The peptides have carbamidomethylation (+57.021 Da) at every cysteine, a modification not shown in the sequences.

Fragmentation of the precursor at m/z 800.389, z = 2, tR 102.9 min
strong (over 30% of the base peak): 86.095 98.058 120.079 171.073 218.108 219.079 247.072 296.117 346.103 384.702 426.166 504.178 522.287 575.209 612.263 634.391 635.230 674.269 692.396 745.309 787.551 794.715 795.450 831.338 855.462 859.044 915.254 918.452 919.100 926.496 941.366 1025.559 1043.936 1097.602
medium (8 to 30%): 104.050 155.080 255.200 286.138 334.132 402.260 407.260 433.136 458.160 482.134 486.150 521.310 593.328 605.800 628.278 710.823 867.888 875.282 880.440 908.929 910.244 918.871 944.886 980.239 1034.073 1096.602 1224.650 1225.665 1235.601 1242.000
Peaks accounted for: 407.260 [y3 +LFK]; 522.287 [y4 +D]; 593.328 [y5 +A]; 692.396 [y6 +V]; 855.462 [y7 +Y]; 926.496 [y8 +A]; 1025.559 [y9 +V]; 1096.602 [y10 +A]; 1224.650 [y12 +GA]; 247.072 [b2 +DM]; 433.136 [b4 +EG]; 504.178 [b5 +A]; 575.209 [b6 +A]; 674.269 [b7 +V]; 745.309 [b8 +A]; 219.079 [a2]; 286.138 [int(VAD)]; 86.095 [Imm-L/I]; 104.050 [Imm-M]; 120.079 [Imm-F]; 1097.602 [y10 M+1]
Plausible peptides: {"DMEGAAVAYVADLFK": "high"}
PTMs: none
Chemical formula: C72H110N16O23S
Monoisotopic mass: 1598.7650 Da
Bond coverage: 11 of 14
Protein: 5'-methylthioadenosine/S-adenosylhomocysteine nucleosidase 2 (L484_003229, W9R224)
Position in protein: 199-213
Neutral mass: 1598.763 Da
Order not shown by the fragments: D1-M2, L13-K15

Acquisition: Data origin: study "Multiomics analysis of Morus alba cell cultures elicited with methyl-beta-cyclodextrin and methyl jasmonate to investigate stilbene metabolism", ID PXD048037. In terms of species, the sample is from Morus alba. Sample details: material: suspension culture cells; extract: total protein, phenol extraction, tryptic digest. enzyme=trypsin. The spectra come from 6550 iFunnel Q-TOF LC/MS, and fragmentation was by CID.